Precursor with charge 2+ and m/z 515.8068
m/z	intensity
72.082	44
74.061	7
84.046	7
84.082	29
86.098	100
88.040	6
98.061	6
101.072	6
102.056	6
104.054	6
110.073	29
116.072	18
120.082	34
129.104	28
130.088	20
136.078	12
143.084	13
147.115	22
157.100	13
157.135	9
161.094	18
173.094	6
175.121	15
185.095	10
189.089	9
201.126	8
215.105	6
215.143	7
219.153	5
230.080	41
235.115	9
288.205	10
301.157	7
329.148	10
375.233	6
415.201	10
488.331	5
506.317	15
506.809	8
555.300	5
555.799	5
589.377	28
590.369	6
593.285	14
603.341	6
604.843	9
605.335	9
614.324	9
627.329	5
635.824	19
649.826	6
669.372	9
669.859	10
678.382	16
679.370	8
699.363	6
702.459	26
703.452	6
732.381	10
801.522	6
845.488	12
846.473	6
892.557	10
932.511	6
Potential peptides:
1. DNVLTLSLR, secure
Chemical formula: C44H79N13O15
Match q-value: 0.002
Protein match: Protein RRP5 homolog (PDCD11, Q14690)
Location: 1290-1298
Precursor neutral mass: 1029.599 Da
Specificity: one end was not made by the enzyme
Order not shown by the fragments: D1-N2
Peak annotations:
Imm-L/I	86.098
Imm-V	72.082
b2+	230.080
y5+	589.377
y6+	702.459
y1+	175.121
b3+	329.148
y2+	288.205
a3+	301.157
Imm-T	74.061
y7+	801.522
a1+	88.040
y3+	375.233
y4+	488.331

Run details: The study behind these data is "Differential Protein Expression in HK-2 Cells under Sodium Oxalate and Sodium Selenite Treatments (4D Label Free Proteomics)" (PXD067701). Material from Homo sapiens was analysed. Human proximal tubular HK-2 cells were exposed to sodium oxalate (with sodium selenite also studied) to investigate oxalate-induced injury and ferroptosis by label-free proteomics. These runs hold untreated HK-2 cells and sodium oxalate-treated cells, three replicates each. Sample conditions: strain: HK-2; material: cells; treatment: sodium oxalate. Proteins were subjected to digestion with trypsin. Peptides were fragmented with HCD and the spectra were recorded on Q Exactive.